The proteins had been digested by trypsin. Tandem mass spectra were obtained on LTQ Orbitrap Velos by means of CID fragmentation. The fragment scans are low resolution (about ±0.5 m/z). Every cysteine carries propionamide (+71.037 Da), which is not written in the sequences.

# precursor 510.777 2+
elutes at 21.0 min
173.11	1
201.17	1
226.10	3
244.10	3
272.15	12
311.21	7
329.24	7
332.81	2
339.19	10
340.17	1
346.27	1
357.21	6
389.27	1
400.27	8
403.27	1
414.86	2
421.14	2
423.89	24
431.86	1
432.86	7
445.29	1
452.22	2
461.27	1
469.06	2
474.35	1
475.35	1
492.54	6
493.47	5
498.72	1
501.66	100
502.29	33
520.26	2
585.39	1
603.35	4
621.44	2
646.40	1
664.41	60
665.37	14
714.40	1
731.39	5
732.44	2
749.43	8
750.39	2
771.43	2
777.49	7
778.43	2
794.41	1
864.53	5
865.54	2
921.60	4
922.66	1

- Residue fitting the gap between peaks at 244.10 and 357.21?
  Observed 113.11, residue mass 113.08, matched to leucine or isoleucine (L/I).

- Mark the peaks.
  272.15 [y2], 400.27 [y3], 664.41 [y5], 777.49 [y6], 864.53 [y7], 432.86 [y7^2], 921.60 [y8], 244.10 [b3], 357.21 [b4], 749.43 [b7], 423.89 [y7-H2O^2], 226.10 [b3-H2O], 339.19 [b4-H2O], 603.35 [b6-H2O], 731.39 [b7-H2O], 329.24 [a4], 501.66 [prec-H2O^2], 665.37 [y5 iso1], 750.39 [b7 iso1], 778.43 [y6 iso1], 865.54 [y7 iso1], 922.66 [y8 iso1]

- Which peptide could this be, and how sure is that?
  VGSIYTQPR (99%)

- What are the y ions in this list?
  y2, y3, y5, y6, y7 and y8.

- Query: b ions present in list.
  b3, b4 and b7.

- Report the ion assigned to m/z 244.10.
  Peak m/z 244.10 -> b3: the first 3 residues (VGS), charge 1+.

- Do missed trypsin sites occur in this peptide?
  No missed sites.